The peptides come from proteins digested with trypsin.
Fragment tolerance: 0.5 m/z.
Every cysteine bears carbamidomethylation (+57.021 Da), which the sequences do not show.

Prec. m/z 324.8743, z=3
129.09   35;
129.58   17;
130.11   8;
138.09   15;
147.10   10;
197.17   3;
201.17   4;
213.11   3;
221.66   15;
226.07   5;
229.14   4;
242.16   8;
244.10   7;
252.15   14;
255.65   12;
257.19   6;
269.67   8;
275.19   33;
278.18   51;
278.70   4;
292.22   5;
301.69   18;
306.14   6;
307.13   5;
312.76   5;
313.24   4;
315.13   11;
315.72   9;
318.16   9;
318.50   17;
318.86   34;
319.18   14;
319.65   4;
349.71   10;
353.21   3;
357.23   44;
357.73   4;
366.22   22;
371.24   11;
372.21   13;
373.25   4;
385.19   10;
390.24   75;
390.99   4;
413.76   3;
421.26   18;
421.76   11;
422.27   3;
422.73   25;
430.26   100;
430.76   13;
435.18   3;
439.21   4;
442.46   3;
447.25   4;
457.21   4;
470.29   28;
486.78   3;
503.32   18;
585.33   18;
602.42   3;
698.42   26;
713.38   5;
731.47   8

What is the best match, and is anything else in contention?
IKEVIDKK (confidence 0.99)

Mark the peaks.
129.09 -> y1-H2O, 138.09 -> y2++, 147.10 -> y1, 242.16 -> b2, 252.15 -> y4++, 257.19 -> y2-H2O, 275.19 -> y2, 292.22 -> b5++, 301.69 -> y5++, 318.86 -> precursor-H2O+++, 349.71 -> b6++, 353.21 -> b3-H2O, 357.23 -> y6-H2O++, 366.22 -> y6++, 371.24 -> b3, 372.21 -> y3-H2O, 390.24 -> y3, 413.76 -> b7++, 430.26 -> y7++, 470.29 -> b4, 503.32 -> y4, 585.33 -> y5-NH3, 602.42 -> y5, 698.42 -> b6, 713.38 -> y6-H2O, 731.47 -> y6